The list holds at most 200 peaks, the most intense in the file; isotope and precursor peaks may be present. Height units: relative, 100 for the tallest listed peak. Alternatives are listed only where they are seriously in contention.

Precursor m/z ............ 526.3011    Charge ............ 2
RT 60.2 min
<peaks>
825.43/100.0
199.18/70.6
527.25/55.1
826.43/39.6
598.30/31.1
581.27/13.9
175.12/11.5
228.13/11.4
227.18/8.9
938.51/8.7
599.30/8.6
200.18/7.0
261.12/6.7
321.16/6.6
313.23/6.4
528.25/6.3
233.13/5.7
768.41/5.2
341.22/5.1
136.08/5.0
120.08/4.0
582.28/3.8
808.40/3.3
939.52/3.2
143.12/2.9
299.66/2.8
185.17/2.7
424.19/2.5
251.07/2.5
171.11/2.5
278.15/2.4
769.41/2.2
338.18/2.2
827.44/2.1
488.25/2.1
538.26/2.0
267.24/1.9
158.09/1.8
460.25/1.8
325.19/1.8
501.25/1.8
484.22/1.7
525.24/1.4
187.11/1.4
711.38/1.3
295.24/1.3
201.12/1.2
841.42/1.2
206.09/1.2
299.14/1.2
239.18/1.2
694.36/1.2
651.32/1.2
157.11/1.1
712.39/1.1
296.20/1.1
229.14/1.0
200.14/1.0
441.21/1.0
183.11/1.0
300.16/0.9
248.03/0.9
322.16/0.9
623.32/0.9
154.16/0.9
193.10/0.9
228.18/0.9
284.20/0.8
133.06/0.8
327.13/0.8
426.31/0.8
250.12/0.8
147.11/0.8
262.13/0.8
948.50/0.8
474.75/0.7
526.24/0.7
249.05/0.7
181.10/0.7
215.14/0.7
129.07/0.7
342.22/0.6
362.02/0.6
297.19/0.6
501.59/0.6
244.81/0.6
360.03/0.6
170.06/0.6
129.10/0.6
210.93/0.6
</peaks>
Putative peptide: LIGGLPYYR
Chance of being right: 0.99
Elemental formula: C51H78N12O12
Intensity explained: 78%
Source protein: Membrane protein (GCM10007049_26350, A0A918Q4Q4)
Observed mass: 1050.588 Da
Assignments:
mz,ion
175.12,y1
338.18,y2
501.25,y3
598.30,y4
299.66,y4(2+)
711.38,y5
768.41,y6
825.43,y7
938.51,y8
227.18,b2
284.20,b3
341.22,b4
157.11,y1-H2O
158.09,y1-NH3
321.16,y2-NH3
484.22,y3-NH3
581.27,y4-NH3
694.36,y5-NH3
808.40,y7-NH3
199.18,a2
313.23,a4
143.12,int IG-CO
171.11,int IG
228.13,int IGG
233.13,int PY-CO
261.12,int PY
299.14,int YY-CO
325.19,int GGLP
327.13,int YY
424.19,int PYY
136.08,imm Y
200.18,a2 iso1
228.18,b2 iso1
229.14,int IGG iso1
262.13,int PY iso1
300.16,y4(2+) iso1
322.16,y2-NH3 iso1
342.22,b4 iso1
582.28,y4-NH3 iso1
599.30,y4 iso1
712.39,y5 iso1
769.41,y6 iso1
826.43,y7 iso1
827.44,y7 iso2
939.52,y8 iso1

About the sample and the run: The sample was digested using trypsin.